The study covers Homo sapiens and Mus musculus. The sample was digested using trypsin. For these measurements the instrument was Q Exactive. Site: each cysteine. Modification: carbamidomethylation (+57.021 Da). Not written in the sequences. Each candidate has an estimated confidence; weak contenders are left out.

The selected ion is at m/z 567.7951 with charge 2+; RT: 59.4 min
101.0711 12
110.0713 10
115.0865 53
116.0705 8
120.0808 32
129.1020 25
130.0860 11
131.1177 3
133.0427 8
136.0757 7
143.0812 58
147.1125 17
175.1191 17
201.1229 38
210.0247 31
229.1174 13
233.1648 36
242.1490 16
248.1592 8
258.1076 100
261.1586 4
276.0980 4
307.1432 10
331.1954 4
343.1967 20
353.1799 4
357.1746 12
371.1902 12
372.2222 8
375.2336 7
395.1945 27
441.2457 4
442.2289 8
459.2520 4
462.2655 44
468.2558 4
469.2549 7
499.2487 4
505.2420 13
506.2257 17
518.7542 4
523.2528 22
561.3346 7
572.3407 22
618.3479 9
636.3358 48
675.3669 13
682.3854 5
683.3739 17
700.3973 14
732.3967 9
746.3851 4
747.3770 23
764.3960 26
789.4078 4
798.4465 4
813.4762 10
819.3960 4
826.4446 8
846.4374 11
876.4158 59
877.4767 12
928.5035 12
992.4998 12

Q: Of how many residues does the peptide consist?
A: The peptide is 10 residues long.

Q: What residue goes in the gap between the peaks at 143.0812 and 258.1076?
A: The gap equals 115.0264 and corresponds to aspartate (D), which has a residue mass of 115.0269.

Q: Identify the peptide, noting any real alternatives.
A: AADLQIQM[+15.9949]TK
Conf.: 0.99

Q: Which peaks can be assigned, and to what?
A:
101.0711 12 imm. Q
110.0713 10 ?
115.0865 53 a2
116.0705 8 ?
120.0808 32 ?
129.1020 25 y1-H2O
130.0860 11 y1-NH3
131.1177 3 ?
133.0427 8 ?
136.0757 7 ?
143.0812 58 b2
147.1125 17 y1
175.1191 17 ?
201.1229 38 DL-CO internal
210.0247 31 ?
229.1174 13 DL internal
233.1648 36 ?
242.1490 16 LQ internal
248.1592 8 y2
258.1076 100 b3
261.1586 4 ?
276.0980 4 QM[+15.9949] internal
307.1432 10 ?
331.1954 4 y3-CH4SO
343.1967 20 a4
353.1799 4 b4-H2O
357.1746 12 DLQ internal
371.1902 12 b4
372.2222 8 ?
375.2336 7 ?
395.1945 27 y3
441.2457 4 ?
442.2289 8 ?
459.2520 4 y4-CH4SO
462.2655 44 ?
468.2558 4 ?
469.2549 7 ?
499.2487 4 b5
505.2420 13 y4-H2O
506.2257 17 y4-NH3
518.7542 4 ?
523.2528 22 y4
561.3346 7 ?
572.3407 22 y5-CH4SO
618.3479 9 ?
636.3358 48 y5
675.3669 13 ?
682.3854 5 ?
683.3739 17 ?
700.3973 14 y6-CH4SO
732.3967 9 ?
746.3851 4 y6-H2O
747.3770 23 ?
764.3960 26 y6
789.4078 4 ?
798.4465 4 ?
813.4762 10 y7-CH4SO
819.3960 4 ?
826.4446 8 ?
846.4374 11 ?
876.4158 59 ?
877.4767 12 y7
928.5035 12 y8-CH4SO
992.4998 12 y8

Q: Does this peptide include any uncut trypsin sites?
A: There are none.

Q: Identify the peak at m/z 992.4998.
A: m/z 992.4998 is assigned as y8, that is, the last 8 residues (DLQIQMTK), charge 1+.

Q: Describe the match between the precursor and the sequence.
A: Referenced to the computed m/z of 567.7948, the error is +0.5 ppm.

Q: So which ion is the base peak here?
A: The peak at m/z 258.1076 belongs to b3, i.e. the first 3 residues (AAD), charge 1+.